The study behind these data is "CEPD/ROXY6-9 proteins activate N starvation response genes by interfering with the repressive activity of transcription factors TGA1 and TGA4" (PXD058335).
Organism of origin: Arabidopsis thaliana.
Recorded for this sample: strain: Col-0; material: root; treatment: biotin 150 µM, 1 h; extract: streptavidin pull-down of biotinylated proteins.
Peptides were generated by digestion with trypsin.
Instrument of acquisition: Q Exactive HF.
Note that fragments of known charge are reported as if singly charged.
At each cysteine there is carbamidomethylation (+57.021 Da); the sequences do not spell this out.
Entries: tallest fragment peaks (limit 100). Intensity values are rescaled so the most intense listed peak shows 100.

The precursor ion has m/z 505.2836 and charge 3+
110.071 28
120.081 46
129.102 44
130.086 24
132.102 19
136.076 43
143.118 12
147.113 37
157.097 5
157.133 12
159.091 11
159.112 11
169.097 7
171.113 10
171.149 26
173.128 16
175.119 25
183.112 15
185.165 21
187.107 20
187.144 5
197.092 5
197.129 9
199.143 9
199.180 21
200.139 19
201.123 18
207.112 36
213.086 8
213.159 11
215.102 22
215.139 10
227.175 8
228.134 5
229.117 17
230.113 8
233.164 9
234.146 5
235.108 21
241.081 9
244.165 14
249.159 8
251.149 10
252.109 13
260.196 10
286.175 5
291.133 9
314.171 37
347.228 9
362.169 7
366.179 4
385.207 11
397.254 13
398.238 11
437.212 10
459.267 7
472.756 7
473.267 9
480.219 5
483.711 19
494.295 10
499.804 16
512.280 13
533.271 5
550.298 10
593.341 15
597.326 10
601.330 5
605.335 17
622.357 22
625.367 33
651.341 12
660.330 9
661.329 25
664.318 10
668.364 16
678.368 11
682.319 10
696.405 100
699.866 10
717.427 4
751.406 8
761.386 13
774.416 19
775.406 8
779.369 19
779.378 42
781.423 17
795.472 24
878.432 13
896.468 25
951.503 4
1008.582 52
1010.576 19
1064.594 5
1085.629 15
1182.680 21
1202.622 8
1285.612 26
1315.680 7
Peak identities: Imm-H (110.071) | Imm-F (120.081) | y1-H2O (129.102) | y1-NH3 (130.086) | y1 (147.113) | a2 (171.149) | b2 (199.143) | y2 (260.196) | y3 (347.228) | y4 (494.295) | y10²⁺ (601.330) | y5 (622.357) | b6-NH3 (661.329) | y6-H2O (717.427) | b7-H2O (761.386) | y8 (951.503) | y9 (1064.594)
Peptide: VVNHLDTIQFSIK
ID confidence: 99%
Theoretical neutral mass: 1512.8300 Da
Bond coverage: 9 of 12
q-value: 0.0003
Order not shown by the fragments: D6-I8